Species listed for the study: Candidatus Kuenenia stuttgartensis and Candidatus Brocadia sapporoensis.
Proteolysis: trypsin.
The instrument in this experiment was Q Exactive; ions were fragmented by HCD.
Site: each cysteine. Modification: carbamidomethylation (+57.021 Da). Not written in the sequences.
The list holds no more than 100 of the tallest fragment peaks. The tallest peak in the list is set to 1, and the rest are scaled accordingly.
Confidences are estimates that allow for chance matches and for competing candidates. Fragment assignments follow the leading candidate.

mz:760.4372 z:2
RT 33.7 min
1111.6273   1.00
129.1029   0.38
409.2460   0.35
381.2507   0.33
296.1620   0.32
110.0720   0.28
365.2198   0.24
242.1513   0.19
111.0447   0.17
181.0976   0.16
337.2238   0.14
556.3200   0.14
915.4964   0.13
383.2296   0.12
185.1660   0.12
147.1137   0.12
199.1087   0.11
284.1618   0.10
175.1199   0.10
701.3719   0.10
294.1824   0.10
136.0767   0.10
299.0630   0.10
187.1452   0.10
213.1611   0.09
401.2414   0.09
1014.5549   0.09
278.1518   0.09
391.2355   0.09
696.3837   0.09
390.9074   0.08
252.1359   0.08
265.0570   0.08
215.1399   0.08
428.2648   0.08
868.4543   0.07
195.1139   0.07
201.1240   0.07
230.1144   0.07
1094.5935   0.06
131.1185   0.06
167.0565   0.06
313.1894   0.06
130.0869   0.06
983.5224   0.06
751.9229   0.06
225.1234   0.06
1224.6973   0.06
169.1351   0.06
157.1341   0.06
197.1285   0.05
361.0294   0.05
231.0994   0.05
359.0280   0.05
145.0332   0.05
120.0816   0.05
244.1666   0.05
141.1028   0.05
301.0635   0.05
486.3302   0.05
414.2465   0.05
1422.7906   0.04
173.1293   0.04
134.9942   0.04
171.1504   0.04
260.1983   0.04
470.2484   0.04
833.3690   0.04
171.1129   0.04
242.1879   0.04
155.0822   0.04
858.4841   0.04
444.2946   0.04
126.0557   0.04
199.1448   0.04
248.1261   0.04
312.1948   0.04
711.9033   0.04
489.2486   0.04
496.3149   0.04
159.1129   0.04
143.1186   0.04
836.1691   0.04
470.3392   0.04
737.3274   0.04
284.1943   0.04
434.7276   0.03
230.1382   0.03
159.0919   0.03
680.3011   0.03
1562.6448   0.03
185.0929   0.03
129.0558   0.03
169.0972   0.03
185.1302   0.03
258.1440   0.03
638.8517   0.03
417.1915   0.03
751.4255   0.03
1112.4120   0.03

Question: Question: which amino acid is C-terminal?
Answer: Lysine (K)

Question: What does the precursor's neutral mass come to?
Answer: 1518.860 Da, found by subtracting 1.00728 from the m/z and multiplying the difference by 2.

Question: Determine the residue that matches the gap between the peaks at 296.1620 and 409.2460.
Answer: The spacing of 113.0840 matches leucine or isoleucine (L/I), whose residue mass is 113.0841.

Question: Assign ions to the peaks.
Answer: 147.1137 -> y1; 244.1666 -> y2; 858.4841 -> y9; 915.4964 -> y10; 1014.5549 -> y11; 1111.6273 -> y12; 556.3200 -> y12^2+; 1224.6973 -> y13; 1422.7906 -> y15; 711.9033 -> y15^2+; 195.1139 -> b2; 296.1620 -> b3; 409.2460 -> b4; 638.8517 -> b14^2+; 129.1029 -> y1-H2O; 130.0869 -> y1-NH3; 1094.5935 -> y12-NH3; 278.1518 -> b3-H2O; 391.2355 -> b4-H2O; 381.2507 -> a4; 751.4255 -> prec-H2O^2+; 751.9229 -> prec-NH3^2+; 230.1144 -> int. ATG; 294.1824 -> int. PTI-H2O; 312.1948 -> int. PTI

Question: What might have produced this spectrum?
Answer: PPTIPVGGAATGTRPK
Confidence: 99%